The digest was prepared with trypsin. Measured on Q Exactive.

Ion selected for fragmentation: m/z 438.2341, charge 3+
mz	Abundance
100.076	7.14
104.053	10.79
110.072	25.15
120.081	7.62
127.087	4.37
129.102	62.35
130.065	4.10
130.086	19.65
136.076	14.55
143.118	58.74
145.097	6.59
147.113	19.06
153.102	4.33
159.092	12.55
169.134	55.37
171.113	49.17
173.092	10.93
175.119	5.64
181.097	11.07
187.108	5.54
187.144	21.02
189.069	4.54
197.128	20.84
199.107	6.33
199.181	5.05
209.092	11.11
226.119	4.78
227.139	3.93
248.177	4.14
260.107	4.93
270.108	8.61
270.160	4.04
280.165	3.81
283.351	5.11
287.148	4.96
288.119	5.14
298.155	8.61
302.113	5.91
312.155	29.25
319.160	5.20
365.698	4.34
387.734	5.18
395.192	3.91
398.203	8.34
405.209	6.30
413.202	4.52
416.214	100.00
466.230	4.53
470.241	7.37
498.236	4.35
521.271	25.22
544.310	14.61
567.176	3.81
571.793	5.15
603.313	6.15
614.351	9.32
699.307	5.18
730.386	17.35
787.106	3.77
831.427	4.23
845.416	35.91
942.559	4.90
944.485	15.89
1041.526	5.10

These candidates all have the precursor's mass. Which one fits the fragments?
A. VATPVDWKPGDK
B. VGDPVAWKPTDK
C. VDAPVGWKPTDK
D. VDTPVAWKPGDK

A, i.e. VATPVDWKPGDK.

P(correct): 99%
Fragment annotation: 129.102 is y1-H2O | 130.086 is y1-NH3 | 143.118 is a2 | 145.097 is internal AT-CO | 147.113 is y1 | 153.102 is b2-H2O | 159.092 is imm(W) | 169.134 is internal PV-CO | 171.113 is b2 | 173.092 is internal AT | 181.097 is internal TP-H2O | 197.128 is internal PV | 199.107 is internal TP | 270.108 is internal PGD | 302.113 is internal DW | 312.155 is internal PVD | 319.160 is y3 | 365.698 is y6++ | 398.203 is y4-H2O | 405.209 is y11+++ | 413.202 is internal TPVD | 416.214 is y4 | 498.236 is internal PVDW | 521.271 is y9++ | 544.310 is y5 | 571.793 is y10++ | 730.386 is y6 | 845.416 is y7 | 944.485 is y8 | 1041.526 is y9